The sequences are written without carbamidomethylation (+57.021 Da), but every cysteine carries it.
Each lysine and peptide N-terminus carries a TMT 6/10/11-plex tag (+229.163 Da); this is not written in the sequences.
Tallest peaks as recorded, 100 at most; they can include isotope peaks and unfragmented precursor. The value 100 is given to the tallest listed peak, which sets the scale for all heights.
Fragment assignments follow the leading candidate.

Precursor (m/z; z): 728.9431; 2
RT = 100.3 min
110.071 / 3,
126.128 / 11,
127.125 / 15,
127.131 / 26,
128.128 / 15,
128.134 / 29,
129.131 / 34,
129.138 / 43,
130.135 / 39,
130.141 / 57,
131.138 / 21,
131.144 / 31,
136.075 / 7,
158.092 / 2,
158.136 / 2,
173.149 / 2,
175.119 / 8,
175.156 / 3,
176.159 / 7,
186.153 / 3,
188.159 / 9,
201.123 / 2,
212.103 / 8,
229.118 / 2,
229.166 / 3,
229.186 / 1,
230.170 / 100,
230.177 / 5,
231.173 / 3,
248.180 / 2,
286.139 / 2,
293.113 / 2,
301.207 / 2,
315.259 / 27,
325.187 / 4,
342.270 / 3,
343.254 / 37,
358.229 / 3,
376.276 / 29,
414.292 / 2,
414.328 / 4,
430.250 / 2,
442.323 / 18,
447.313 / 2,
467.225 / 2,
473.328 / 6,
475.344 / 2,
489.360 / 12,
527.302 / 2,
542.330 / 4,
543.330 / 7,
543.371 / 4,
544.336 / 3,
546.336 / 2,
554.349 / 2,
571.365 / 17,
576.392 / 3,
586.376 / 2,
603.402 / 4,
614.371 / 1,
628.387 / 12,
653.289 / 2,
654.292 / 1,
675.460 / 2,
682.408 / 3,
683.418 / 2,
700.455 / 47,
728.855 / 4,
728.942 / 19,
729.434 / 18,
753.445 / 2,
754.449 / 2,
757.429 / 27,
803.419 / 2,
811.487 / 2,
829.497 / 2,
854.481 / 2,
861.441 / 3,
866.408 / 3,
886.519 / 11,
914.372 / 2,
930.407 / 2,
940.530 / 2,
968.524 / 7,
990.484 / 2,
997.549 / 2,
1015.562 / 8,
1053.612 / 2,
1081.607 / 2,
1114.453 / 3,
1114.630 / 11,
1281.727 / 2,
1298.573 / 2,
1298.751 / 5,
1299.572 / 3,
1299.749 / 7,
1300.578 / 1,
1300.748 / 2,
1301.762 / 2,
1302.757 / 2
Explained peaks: 126.128 [reporter] | 127.125 [reporter] | 127.131 [reporter] | 128.128 [reporter] | 128.134 [reporter] | 129.131 [reporter] | 129.138 [reporter] | 130.135 [reporter] | 130.141 [reporter] | 131.138 [reporter] | 131.144 [reporter] | 201.123 [int(VE-CO)] | 212.103 [int(PN)] | 229.118 [int(VE)] | 230.170 [cleaved tag] | 231.173 [cleaved tag isotope] | 286.139 [int(VEG)] | 315.259 [a1] | 325.187 [int(PNL)] | 343.254 [b1] | 376.276 [y1] | 414.328 [a2] | 442.323 [b2] | 489.360 [y2] | 543.371 [a3] | 571.365 [b3] | 586.376 [y3-NH3] | 603.402 [y3] | 628.387 [b4] | 700.455 [y4] | 728.942 [precursor 2+] | 729.434 [a5] | 757.429 [b5] | 811.487 [y5-H2O] | 829.497 [y5] | 854.481 [b6] | 886.519 [y6] | 940.530 [a7] | 968.524 [b7] | 997.549 [y7-H2O] | 1015.562 [y7] | 1053.612 [a8] | 1081.607 [b8] | 1114.630 [y8]
Top candidate: IVEGEPNLK - 99%
Modified residues: only the fixed ones
Formula: C60[13C]8H115N13[15N]2O19
Monoisotopic mass: 1455.8703 Da
Error: +0.9 ppm
Share of listed intensity explained: 82%
Cleavages seen: 8 of 8
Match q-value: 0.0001
Measured neutral mass: 1455.872 Da
Residues the ladder does not order: none
Probably mixed in: LAEMEGEYER, 2+, precursor 728.35. Ions: 175.119 [y1] | 414.292 [b2] | 467.225 [y3] | 543.330 [b3] | 653.289 [y5] | 803.419 [b5]

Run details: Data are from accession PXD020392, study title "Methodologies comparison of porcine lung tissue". Organism of origin: Sus scrofa domesticus. Digested with trypsin. Fragmentation by HCD; spectra measured on Orbitrap Fusion Lumos.